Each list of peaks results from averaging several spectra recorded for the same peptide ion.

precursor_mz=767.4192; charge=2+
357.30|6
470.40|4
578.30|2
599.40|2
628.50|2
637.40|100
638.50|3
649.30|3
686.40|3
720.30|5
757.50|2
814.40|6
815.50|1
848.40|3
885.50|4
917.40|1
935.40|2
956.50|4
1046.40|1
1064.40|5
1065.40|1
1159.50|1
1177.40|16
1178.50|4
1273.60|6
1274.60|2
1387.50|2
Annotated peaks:
m/z 357.30: y3 +PLK
m/z 470.40: y4 +L
m/z 599.40: y5 +E
m/z 686.40: y6 +S
m/z 814.40: y8 +GA
m/z 885.50: y9 +A
m/z 956.50: y10 +A
m/z 1273.60: y13 +PGY
m/z 637.40: y13^2
m/z 578.30: b5
m/z 649.30: b6 +A
m/z 720.30: b7 +A
m/z 848.40: b9 +GA
m/z 935.40: b10 +S
m/z 1064.40: b11 +E
m/z 1177.40: b12 +L
m/z 1274.60: b13 +P
m/z 917.40: b10-18
m/z 815.50: y8 isotope
m/z 1065.40: b11 isotope
m/z 1178.50: b12 isotope
Potential peptides:
1. FLPGYAAGASELPLK (high, 99%)
PTMs: none | Chemical formula: C73H112N16O20 | Calculated monoisotopic mass: 1532.8239 Da

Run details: Sample origin: Gallus gallus. The method of fragmentation was CID. Fragment tolerance: 0.5 m/z.